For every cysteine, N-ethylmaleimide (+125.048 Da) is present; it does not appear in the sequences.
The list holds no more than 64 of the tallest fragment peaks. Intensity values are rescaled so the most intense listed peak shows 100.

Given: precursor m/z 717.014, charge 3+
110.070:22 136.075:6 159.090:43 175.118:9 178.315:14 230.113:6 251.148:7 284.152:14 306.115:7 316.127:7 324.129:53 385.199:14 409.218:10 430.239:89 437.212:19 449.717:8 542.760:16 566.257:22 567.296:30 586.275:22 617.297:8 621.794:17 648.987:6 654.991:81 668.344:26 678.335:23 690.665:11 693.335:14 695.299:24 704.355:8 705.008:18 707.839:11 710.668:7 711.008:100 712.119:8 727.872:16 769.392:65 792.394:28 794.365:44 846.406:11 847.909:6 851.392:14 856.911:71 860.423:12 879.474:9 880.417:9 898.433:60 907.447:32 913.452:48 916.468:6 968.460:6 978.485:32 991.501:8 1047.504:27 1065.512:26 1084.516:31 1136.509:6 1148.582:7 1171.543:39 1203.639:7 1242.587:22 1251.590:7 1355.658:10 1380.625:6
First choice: ADHLEEVLASWETTHPGTR
Certainty: confident
Not ruled out: none
Calculated monoisotopic mass: 2148.0236 Da; Bonds covered: 16 of 18; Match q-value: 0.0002; Measured neutral mass: 2148.020 Da; Order taken from the database: P16-T18
What each peak is:
110.070 22 imm. H
136.075 6 unknown
159.090 43 imm. W
175.118 9 y1
178.315 14 unknown
230.113 6 unknown
251.148 7 int HL
284.152 14 y5++
306.115 7 b3-H2O
316.127 7 int WE
324.129 53 b3
385.199 14 y7++
409.218 10 a4
430.239 89 y4
437.212 19 b4
449.717 8 y8++
542.760 16 y9++
566.257 22 b5
567.296 30 y5
586.275 22 y10++
617.297 8 b11-H2O++
621.794 17 y11++
648.987 6 unknown
654.991 81 y17+++
668.344 26 y6
678.335 23 y12++
690.665 11 unknown
693.335 14 y18+++
695.299 24 b6
704.355 8 unknown
705.008 18 unknown
707.839 11 unknown
710.668 7 unknown
711.008 100 precursor-H2O+++
712.119 8 unknown
727.872 16 y13++
769.392 65 y7
792.394 28 y14++
794.365 44 b7
846.406 11 unknown
847.909 6 y15-H2O++
851.392 14 b15-H2O++
856.911 71 y15++
860.423 12 unknown
879.474 9 unknown
880.417 9 y8-H2O
898.433 60 y8
907.447 32 b8
913.452 48 y16++
916.468 6 unknown
968.460 6 unknown
978.485 32 b9
991.501 8 unknown
1047.504 27 b10-H2O
1065.512 26 b10
1084.516 31 y9
1136.509 6 unknown
1148.582 7 unknown
1171.543 39 y10
1203.639 7 unknown
1242.587 22 y11
1251.590 7 b11
1355.658 10 y12
1380.625 6 b12

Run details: Species in the dataset: Yarrowia lipolytica and Rhodotorula toruloides. Recorded for this sample: strain: IFO0880; material: cells; method: label-free data-dependent acquisition, Orbitrap Fusion Lumos. Peptides were produced with trypsin as the protease. Peptides were fragmented with HCD.